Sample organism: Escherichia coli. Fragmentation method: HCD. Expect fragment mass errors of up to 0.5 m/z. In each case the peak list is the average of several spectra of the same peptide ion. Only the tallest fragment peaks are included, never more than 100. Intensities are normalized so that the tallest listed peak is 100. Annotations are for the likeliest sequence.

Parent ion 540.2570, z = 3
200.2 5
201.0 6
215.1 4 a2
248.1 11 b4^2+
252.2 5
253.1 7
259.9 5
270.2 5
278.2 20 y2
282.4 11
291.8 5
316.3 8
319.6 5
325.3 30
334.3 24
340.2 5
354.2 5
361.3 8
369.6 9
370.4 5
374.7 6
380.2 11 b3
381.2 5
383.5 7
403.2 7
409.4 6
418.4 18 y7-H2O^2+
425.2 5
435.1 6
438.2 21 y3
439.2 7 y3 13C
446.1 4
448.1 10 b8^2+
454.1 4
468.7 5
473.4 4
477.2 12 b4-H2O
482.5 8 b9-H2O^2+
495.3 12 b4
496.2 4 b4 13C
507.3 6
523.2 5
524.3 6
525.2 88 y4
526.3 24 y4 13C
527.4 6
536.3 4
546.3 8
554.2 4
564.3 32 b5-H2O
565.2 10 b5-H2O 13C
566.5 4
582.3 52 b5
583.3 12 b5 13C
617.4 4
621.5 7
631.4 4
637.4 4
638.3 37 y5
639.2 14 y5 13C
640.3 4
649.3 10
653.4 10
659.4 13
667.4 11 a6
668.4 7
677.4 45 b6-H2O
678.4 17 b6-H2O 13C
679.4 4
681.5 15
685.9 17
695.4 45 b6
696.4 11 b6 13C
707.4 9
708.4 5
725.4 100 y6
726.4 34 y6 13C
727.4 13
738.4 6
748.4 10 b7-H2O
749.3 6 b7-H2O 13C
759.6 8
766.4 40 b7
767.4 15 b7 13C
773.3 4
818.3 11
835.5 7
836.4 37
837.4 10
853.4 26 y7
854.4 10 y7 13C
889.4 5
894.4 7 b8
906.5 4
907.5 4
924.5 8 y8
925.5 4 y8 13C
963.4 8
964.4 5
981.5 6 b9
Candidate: ELHDSIAQSLSC(cam)MK - 99%
PTMs: carbamidomethylation on C12
Bonds covered: 10 of 13
Protein's organism: Escherichia coli
Order taken from the database: E1-H3, M13-K14